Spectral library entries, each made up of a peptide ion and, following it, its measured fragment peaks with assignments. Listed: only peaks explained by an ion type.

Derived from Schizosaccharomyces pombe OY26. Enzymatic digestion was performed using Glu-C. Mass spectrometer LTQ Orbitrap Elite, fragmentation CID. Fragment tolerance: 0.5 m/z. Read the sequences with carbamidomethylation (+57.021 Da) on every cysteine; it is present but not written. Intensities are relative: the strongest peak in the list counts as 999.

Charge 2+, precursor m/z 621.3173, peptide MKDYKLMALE
260.1 145 b2
261.1 181 y2
375.2 122 b3
538.2 131 b4
547.8 366 b9++
556.0 396 y9++
666.4 131 b5
704.4 265 y6
850.4 156 y7-NH3
867.4 312 y7
868.5 168 y7 isotope
910.5 231 b7
981.5 363 b8
982.5 999 y8
983.5 372 y8 isotope
1094.6 262 b9
1095.7 106 b9 isotope
1110.6 132 y9
Estimated confidence: 0.99

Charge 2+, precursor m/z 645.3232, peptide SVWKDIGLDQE
258.1 127 y2-H2O
276.1 123 y2
373.2 121 b3 or y3-H2O
374.1 168 y3-NH3
391.1 299 y3
504.3 80 y4
552.5 999 y9++
561.3 413 y5
562.4 130 y5 isotope
616.3 128 b5
617.4 53 b5 isotope
674.3 87 y6
729.4 646 b6
730.4 270 b6 isotope
786.4 180 b7
787.5 80 b7 isotope
789.4 147 y7
790.5 61 y7 isotope
899.5 784 b8
900.5 325 b8 isotope
917.5 168 y8
918.5 77 y8 isotope
1014.6 242 b9
1086.6 77 y9-NH3
1103.5 316 y9
1104.5 128 y9 isotope
1142.6 71 b10
Estimated confidence: 0.99

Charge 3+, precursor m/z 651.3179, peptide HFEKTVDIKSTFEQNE
262.2 102 y2
285.0 86 b2
372.1 94 y3-H2O or b6++
485.9 97 b8++
521.9 126 b13+++
542.3 71 b4
550.1 312 b9++
593.3 124 b10++
782.3 608 b13++
834.4 63 y14++
846.4 999 b14++
857.4 102 b7
908.4 109 y15++
970.5 187 b8
971.4 77 b8 isotope
Estimated confidence: 0.99

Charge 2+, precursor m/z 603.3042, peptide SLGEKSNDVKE
173.2 61 a2
276.1 320 y2
357.3 39 y3-H2O
375.2 470 y3
376.2 76 y3 isotope
387.1 51 b4
503.3 229 y9++
515.4 46 b5
673.4 94 y6-H2O
691.4 201 y6
692.5 59 y6 isotope
716.4 46 b7
814.3 63 b8-NH3
819.4 120 y7
831.4 999 b8
832.4 359 b8 isotope
912.4 132 b9-H2O
913.5 150 b9-NH3
914.6 41 b9-NH3 isotope
930.5 817 b9
931.5 379 b9 isotope
1005.5 230 y9
1006.5 118 y9 isotope
1058.6 44 b10
Estimated confidence: 0.99